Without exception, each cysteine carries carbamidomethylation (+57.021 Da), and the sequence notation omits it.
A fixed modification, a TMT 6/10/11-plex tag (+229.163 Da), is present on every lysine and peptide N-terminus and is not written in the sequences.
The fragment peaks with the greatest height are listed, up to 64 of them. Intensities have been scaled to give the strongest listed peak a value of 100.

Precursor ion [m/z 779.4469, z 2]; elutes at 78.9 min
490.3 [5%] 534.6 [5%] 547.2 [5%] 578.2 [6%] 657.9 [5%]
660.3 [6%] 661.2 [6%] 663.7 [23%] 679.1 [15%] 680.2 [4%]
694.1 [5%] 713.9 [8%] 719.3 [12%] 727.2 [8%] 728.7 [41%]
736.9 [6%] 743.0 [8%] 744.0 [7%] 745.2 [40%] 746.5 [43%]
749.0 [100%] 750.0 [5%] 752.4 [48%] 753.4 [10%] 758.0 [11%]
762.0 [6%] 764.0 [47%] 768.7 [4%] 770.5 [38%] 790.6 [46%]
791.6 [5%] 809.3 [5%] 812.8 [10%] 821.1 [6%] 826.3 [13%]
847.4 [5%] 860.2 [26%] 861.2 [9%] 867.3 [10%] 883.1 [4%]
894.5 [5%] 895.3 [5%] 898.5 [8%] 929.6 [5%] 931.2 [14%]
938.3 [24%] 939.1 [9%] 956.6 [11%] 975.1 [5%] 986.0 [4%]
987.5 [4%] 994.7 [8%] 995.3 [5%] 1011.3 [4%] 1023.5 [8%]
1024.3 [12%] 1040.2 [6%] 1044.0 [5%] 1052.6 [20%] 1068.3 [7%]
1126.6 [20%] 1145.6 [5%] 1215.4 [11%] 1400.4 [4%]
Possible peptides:
* IFGIQSFCK | 90%
PTMs: only the fixed ones
Molecular formula: C67[13C]8H118N14[15N]2O17S
Intensity explained: 4%
Backbone bonds with an ion: 4 of 8
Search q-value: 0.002
Source protein: GrpE protein homolog 2, mitochondrial (Grpel2, O88396)
Residues: 102-110
Organism: Mus musculus
Order not fixed by the main ion series: Q5-K9
Marked peaks: 490.3 is b2 | 547.2 is b3 | 660.3 is b4 | 898.5 is y5 | 1215.4 is y8

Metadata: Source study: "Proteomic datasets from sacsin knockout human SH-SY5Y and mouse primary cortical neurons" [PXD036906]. Organism of origin: Mus musculus. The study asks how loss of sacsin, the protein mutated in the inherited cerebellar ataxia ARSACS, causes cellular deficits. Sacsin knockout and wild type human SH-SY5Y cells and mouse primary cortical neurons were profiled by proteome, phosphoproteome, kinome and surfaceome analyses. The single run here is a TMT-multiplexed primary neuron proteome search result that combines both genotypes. Enzymatic digestion was performed using trypsin. The data were collected using CID fragmentation. Fragment masses are of low resolution, good to about 0.5 m/z.